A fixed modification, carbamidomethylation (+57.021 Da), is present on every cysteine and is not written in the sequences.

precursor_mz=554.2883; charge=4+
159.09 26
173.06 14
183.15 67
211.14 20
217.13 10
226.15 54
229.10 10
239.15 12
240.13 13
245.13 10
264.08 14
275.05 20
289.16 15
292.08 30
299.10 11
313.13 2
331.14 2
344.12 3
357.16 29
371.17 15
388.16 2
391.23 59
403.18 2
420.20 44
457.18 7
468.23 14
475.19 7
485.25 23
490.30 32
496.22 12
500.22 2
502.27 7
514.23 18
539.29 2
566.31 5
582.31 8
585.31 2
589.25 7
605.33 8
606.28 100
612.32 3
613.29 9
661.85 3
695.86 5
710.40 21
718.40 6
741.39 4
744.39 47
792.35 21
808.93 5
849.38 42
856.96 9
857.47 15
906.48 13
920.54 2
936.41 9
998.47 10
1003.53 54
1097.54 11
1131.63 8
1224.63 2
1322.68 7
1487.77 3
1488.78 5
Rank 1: MCPLPKPMQKPGMIDVPFK (confidence 99%)
Mods: only the fixed ones
Monoisotopic mass: 2213.1233 Da
Precursor mass error: +0.4 ppm
Matched intensity: 43%
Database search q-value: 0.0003
Observed mass: 2213.124 Da
Residues the ladder does not order: M1-C2, P3-L4, M8-Q9, G12-M13, P17-K19
Ions assigned: 391.23 y3, 490.30 y4, 605.33 y5, 718.40 y6, 906.48 y8, 1003.53 y9, 502.27 y9^2, 1131.63 y10, 566.31 y10^2, 695.86 y12^2, 1487.77 y13, 744.39 y13^2, 539.29 y14^3, 856.96 y15^2, 292.08 b2, 264.08 a2, 357.16 internal PMQ, 371.17 internal CPL, 468.23 internal CPLP, 485.25 internal KPMQ, 514.23 internal PGMID, 582.31 internal PKPMQ, 710.40 internal PKPMQK, 857.47 y15^2 M+1, 1488.78 y13 M+1

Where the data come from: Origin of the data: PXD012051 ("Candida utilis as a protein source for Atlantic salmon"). organism=Salmo salar. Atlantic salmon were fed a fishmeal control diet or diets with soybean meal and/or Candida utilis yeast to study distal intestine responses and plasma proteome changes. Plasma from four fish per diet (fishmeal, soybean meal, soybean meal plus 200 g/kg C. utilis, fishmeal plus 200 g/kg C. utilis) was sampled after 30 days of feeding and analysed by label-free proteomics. Sample details: material: blood plasma. The proteins were cleaved with trypsin. Data acquired on Q Exactive.